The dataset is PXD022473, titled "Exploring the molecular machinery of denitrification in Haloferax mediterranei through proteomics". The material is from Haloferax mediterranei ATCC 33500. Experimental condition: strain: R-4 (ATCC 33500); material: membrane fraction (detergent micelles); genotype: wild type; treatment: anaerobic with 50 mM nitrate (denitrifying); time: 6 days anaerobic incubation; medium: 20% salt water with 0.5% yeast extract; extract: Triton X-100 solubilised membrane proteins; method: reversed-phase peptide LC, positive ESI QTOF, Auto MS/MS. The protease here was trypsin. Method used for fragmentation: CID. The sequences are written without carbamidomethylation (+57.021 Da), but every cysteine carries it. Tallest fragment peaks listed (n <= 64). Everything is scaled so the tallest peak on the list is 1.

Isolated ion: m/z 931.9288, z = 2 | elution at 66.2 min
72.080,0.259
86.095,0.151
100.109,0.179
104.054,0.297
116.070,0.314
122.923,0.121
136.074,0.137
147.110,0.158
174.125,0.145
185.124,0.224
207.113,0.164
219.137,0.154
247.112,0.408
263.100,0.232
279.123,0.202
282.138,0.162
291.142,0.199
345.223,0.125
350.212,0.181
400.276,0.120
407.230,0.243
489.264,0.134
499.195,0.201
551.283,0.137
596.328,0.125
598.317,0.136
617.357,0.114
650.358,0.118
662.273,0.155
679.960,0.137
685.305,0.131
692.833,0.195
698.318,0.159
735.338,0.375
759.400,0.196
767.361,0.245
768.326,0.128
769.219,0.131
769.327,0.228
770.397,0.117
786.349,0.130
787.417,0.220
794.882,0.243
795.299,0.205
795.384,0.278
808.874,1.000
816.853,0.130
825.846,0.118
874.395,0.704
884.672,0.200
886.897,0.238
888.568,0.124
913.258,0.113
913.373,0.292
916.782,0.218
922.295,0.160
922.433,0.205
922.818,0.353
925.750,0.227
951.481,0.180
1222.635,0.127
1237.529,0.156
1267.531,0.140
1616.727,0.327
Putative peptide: VLHSNVHYPSDYGFMP
ID confidence: near certain
Modified residues: none
Elemental formula: C86H119N21O24S
Calculated monoisotopic mass: 1861.8458 Da
Precursor error: -1.5 ppm
Cleavages seen: 9 of 15
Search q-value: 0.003
Source protein: Inorganic pyrophosphatase (ppa, I3R2F0)
Location: 46-61
Observed mass: 1861.843 Da
Order not shown by the fragments: V1-L2, S4-N5, P9-G13
Peak annotations:
116.070 → y(1)
247.112 → y(2)
913.373 → y(8)
825.846 → y(14)++
350.212 → b(3)
551.283 → b(5)
650.358 → b(6)
787.417 → b(7)
735.338 → b(13)++
1616.727 → b(14)
808.874 → b(14)++
874.395 → b(15)++
816.853 → y(14)-H2O++
770.397 → b(7)-NH3
698.318 → b(12)-NH3++
499.195 → internal YGFM
72.080 → imm(V)
86.095 → imm(L/I)
104.054 → imm(M)
136.074 → imm(Y)